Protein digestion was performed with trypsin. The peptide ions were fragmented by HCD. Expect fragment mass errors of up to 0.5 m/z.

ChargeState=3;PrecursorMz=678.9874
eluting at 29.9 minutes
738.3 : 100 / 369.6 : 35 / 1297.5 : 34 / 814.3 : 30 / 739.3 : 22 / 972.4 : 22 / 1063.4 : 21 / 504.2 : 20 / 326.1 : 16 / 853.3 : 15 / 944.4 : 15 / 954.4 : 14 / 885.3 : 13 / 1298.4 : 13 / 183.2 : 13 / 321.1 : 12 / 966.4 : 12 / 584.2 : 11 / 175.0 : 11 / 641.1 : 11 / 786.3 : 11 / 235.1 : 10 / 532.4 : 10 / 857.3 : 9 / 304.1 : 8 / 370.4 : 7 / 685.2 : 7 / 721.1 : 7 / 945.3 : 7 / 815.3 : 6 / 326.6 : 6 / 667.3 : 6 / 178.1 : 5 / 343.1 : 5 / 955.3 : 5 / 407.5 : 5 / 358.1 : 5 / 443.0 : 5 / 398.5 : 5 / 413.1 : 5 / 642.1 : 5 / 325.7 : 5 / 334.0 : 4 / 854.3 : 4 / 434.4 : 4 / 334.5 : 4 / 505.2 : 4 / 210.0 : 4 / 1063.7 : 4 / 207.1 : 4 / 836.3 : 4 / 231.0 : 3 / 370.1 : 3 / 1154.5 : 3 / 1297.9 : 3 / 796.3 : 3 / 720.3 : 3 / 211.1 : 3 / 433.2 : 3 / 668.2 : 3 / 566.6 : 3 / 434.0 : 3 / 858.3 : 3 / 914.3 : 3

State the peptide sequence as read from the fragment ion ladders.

The uncharged mass of the precursor at m/z 678.9874 (3+) is 2033.940 Da.

Start at 19.018 (water plus a proton) and follow the y series from the C-terminus:
y1 175.0: +156.0 = R
y2 304.1: +129.1 = E
y3 433.2: +129.1 = E
y4 504.2: +71.0 = A
y5 641.1: +136.9 = H
y6 738.3: +97.2 = P
y7 853.3: +115.0 = D
y8 966.4: +113.1 = L/I
y9 1063.4: +97.0 = P
From the last y ion up to MH+: 971.5 = a gap of unknown composition

Reading the b ions from the N-terminus, with a proton (1.007) as the start:
b(n) 358.1: +357.1 = a gap of unknown composition
b(n) 584.2: +226.1 = maybe E + P, or L/I + L/I; order not shown
b(n) 685.2: +101.0 = T
b(n) 814.3: +129.1 = E
b(n) 885.3: +71.0 = A
b(n) 972.4: +87.1 = S
b(n) 1297.5: +325.1 = a gap of unknown composition

So far the sequence reads [357.1 Da][226.1 Da]TEASPLDPHAEER, with masses in place of the unread parts. Each L may be isoleucine.

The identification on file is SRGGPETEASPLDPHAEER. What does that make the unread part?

SRGG weighs 357.176, for the gap of 357.1.
PE weighs 226.095, for the gap of 226.1.
The whole peptide comes to 2033.940 Da, against 2033.940 measured.

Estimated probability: 99%
Interpreted peaks: 175.0 [y1]; 304.1 [y2]; 321.1 [y5++]; 343.1 [b7++]; 358.1 [b4]; 369.6 [y6++]; 433.2 [y3]; 443.0 [b9++]; 504.2 [y4]; 505.2 [y4 isotope]; 532.4 [y9++]; 584.2 [b6]; 641.1 [y5]; 642.1 [y5 isotope]; 685.2 [b7]; 720.3 [y6-H2O]; 738.3 [y6]; 739.3 [y6 isotope]; 786.3 [a8]; 796.3 [b8-H2O]; 814.3 [b8]; 815.3 [b8 isotope]; 836.3 [y7-NH3]; 853.3 [y7]; 854.3 [y7 isotope]; 857.3 [b17-H2O++]; 885.3 [b9]; 954.4 [b10-H2O]; 955.3 [b10-H2O isotope]; 966.4 [y8]; 972.4 [b10]; 1063.4 [y9]; 1297.5 [b13]